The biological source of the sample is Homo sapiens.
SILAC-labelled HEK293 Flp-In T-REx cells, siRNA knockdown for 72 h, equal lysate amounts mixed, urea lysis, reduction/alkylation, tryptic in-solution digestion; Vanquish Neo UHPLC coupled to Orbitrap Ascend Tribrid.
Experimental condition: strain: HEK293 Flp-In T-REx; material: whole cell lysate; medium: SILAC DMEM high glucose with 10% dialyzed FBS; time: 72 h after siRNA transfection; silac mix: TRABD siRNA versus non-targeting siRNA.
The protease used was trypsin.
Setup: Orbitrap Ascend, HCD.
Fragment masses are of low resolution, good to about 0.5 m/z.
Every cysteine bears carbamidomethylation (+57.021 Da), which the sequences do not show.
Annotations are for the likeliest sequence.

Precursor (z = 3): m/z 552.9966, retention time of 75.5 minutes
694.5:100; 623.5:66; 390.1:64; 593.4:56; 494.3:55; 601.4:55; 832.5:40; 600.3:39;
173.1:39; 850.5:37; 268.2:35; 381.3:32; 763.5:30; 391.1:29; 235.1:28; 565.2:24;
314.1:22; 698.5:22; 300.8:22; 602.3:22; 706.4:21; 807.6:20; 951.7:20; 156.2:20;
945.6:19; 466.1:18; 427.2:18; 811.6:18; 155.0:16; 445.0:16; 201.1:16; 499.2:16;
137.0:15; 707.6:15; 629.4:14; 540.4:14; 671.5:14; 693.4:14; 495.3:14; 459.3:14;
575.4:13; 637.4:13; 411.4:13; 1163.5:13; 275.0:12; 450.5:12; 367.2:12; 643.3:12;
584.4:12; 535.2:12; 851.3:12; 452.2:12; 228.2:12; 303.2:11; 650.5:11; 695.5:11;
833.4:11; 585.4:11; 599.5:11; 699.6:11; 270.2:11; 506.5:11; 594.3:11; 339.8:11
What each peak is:
* 268.2 = y(2) +LK[Label:13C(6)15N(2)]
* 381.3 = y(3) +L
* 623.5 = y(5) +EI
* 694.5 = y(6) +A
* 807.6 = y(7) +L
* 951.7 = y(9) +GS
* 173.1 = b(2) +DG
* 593.4 = b(6)
* 706.4 = b(7) +I
* 763.5 = b(8) +G
* 850.5 = b(9) +S
* 832.5 = b(9)-H2O
* 945.6 = b(10)-H2O
* 155.0 = y(1) or b(2)-H2O
* 494.3 = y(4) or b(5)
* 594.3 = b(6) isotope
* 833.4 = b(9)-H2O isotope
* 851.3 = b(9) isotope
Proposed peptide: DGALHVIGSLAEILLK[Label:13C(6)15N(2)]
Est. probability: 99%
Next best: nothing close
Modified residues: a heavy SILAC label on K16
Chemical formula: C69[13C]6H129N17[15N]2O22
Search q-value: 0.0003
Protein's organism: Homo sapiens
Neutral mass: 1655.968 Da
Stretches of unproven order: D1-G2, A3-V6, E12-I13, L15-K16